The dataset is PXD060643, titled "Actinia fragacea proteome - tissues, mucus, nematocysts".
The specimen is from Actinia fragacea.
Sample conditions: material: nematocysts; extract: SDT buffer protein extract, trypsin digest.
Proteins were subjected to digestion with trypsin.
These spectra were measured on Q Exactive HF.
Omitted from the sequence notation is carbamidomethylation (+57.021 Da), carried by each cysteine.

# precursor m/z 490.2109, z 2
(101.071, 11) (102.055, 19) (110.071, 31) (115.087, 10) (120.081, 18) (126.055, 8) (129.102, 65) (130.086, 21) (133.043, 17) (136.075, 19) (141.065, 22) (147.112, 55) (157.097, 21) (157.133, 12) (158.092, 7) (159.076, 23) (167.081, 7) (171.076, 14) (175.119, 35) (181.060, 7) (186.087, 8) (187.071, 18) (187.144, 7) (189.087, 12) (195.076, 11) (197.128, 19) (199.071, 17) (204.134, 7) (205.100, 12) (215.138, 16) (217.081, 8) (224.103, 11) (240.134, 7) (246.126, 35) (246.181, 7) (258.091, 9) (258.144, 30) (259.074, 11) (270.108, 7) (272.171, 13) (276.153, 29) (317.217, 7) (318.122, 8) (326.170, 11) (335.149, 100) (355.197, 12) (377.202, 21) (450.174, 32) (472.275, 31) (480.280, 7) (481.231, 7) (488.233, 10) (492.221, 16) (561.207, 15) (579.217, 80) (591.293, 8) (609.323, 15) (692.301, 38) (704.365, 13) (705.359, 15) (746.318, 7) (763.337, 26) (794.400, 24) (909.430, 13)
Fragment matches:
175.119	y_1
335.149	y_2
450.174	y_3
579.217	y_4
692.301	y_5
763.337	y_6
217.081	b_2
158.092	y_1-NH3
318.122	y_2-NH3
561.207	y_4-H2O
746.318	y_6-NH3
199.071	b_2-H2O
270.108	b_3-H2O
102.055	a_1
189.087	a_2
133.043	imm(C(cam))
Plausible peptides: {"ESALEDCR": "confident"}
Modified residues: only the fixed ones
Calculated mass: 978.4077 Da
Mass error: -0.4 ppm
Matched intensity: 35%
Cleavages seen: 6 of 7
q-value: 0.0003
From protein: Deleted in malignant brain tumors 1 protein-like (LOC116299620, A0A6P8IDD0)
Position in protein: 726-733
Measured neutral mass: 978.407 Da
Residues whose order the peaks leave open: E1-S2